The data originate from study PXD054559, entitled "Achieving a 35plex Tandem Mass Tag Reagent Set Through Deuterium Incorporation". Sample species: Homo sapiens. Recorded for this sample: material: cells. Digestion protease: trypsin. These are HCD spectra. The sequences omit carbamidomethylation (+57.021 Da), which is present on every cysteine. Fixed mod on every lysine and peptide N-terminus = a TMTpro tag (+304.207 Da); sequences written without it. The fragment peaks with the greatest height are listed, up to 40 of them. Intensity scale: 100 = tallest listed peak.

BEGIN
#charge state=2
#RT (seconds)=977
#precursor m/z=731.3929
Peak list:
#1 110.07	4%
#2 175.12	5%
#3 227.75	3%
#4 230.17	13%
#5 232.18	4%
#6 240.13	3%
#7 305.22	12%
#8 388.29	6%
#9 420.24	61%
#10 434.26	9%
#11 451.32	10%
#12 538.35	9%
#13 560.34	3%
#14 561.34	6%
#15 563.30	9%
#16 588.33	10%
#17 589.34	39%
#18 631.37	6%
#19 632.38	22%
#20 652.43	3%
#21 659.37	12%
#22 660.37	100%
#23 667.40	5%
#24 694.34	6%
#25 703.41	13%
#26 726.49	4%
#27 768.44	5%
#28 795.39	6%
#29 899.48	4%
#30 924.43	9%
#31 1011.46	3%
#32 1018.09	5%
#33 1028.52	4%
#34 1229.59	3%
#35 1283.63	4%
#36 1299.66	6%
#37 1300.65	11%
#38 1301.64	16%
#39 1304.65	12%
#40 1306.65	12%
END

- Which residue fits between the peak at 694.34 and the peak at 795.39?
  Spacing 101.05 -> threonine (T), residue mass 101.05.

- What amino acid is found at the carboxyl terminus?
  Lysine, symbol K.

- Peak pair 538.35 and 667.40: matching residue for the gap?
  The two peaks differ by 129.05; this matches glutamate (E), residue mass 129.04.

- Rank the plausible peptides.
  EEMTESK (prob. 99%)

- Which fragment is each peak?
  305.22 (cleaved tag), 451.32 (y1), 924.43 (b5), 538.35 (y2), 563.30 (b2), 434.26 (b1), 694.34 (b3), 795.39 (b4), 667.40 (y3), 768.44 (y4), 1028.52 (y6), 899.48 (y5), 1011.46 (b6)

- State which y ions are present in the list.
  y1, y2, y3, y4, y5 and y6.

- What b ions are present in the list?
  b1, b2, b3, b4, b5 and b6.

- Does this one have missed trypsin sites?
  Missed cleavages: none.

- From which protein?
  U2 snRNP-associated SURP motif-containing protein (U2SURP, O15042), residues 823 to 829.